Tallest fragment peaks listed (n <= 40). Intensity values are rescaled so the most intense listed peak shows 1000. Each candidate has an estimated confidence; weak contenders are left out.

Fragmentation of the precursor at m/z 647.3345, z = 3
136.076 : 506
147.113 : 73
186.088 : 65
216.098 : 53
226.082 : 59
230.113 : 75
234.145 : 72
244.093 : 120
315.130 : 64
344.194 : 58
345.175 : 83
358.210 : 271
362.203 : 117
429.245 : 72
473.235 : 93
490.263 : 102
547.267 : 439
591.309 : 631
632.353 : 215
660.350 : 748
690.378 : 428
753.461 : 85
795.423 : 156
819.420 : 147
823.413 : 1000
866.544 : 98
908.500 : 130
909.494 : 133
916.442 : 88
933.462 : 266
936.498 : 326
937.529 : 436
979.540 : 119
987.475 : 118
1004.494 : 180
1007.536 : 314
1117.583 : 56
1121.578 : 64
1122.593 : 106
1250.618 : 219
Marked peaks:
mz,ion
136.08,Y immonium
147.11,y1
186.09,AN internal
216.10,QS internal
226.08,NE-H2O internal
230.11,TQ internal
234.15,y2
244.09,NE internal
315.13,ANE internal
344.19,y3-H2O
345.18,y3-NH3
362.20,y3
473.24,y4-NH3
490.26,y4
547.27,b4
591.31,y5
632.35,a5
660.35,b5
690.38,y6
795.42,a6
819.42,y7
823.41,b6
908.50,a7
916.44,y8-NH3
933.46,y8
936.50,b7
979.54,a8
987.48,y9-NH3
1004.49,y9
1007.54,b8
1117.58,y10
1121.58,b9
1250.62,b10
Proposed sequence: RLNM[+31.9898]IYLANEVTQQSK 85%
Modified residues: dioxidation on M4
Elemental formula: C82H138N24O28S
Precursor error: -0.8 ppm
Intensity explained: 86%
Backbone bonds with an ion: 12 of 15
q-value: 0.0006
Taxon: Sordaria macrospora
Precursor neutral mass: 1938.982 Da
Order not shown by the fragments: R1-M4

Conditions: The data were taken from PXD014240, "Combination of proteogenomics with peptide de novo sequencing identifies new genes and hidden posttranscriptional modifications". Derived from Sordaria macrospora. The sample: strain: R19027 (wild type); genotype: wild type; genome: PRJNA391581; material: mycelium; time: 7 days; medium: BMM liquid medium; method: trypsin digestion, pH 8. Proteins were subjected to digestion with trypsin.